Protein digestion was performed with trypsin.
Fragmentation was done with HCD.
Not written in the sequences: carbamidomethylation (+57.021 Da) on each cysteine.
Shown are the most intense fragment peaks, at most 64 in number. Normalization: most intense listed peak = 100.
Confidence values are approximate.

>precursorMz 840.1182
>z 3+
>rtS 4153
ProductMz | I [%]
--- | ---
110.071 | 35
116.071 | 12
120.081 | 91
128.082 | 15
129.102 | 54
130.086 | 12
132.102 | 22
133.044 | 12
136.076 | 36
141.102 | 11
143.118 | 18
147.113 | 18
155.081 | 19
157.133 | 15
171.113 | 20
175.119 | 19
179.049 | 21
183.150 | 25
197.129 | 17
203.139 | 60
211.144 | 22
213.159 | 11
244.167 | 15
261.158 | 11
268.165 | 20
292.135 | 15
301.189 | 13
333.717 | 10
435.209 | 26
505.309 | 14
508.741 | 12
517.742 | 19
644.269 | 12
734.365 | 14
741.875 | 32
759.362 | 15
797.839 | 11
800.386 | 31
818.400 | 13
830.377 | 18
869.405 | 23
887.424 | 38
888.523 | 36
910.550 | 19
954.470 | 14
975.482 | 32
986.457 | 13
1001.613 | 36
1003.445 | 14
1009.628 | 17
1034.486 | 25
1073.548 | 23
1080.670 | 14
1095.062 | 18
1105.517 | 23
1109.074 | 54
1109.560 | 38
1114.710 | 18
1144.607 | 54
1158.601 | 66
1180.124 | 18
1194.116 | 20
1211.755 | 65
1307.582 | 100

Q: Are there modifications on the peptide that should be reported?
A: No, there is none to report.

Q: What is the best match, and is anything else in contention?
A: NVREATESFASDPILYRPVAVAL
Assignment confidence: very high
Next best: nothing close

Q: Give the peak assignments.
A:
132.102 y1
203.139 y2
888.523 y8
1001.613 y9
1114.710 y10
1211.755 y11
800.386 b7
887.424 b8
1034.486 b9
517.742 b9++
1105.517 b10
1307.582 b12
759.362 b14++
975.482 b17++
1073.548 b19++
1109.074 b20++
1158.601 b21++
1194.116 b22++
1144.607 y21-NH3++
869.405 b8-H2O
435.209 b8-H2O++
508.741 b9-H2O++
143.118 int(VA-CO)
171.113 int(VA)
183.150 int(PI-CO)
197.129 int(PV)
211.144 int(PI)
268.165 int(PVA)
120.081 F immonium
136.076 Y immonium

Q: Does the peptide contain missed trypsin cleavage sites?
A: Cleavage did not occur after R3; the total is 1.

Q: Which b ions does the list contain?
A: b7, b8, b9, b10, b12, b14, b17, b19, b20, b21 and b22.

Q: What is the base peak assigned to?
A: m/z 1307.582 = b12; the first 12 residues (NVREATESFASD), charge 1+.

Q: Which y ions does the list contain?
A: y1, y2, y8, y9, y10 and y11.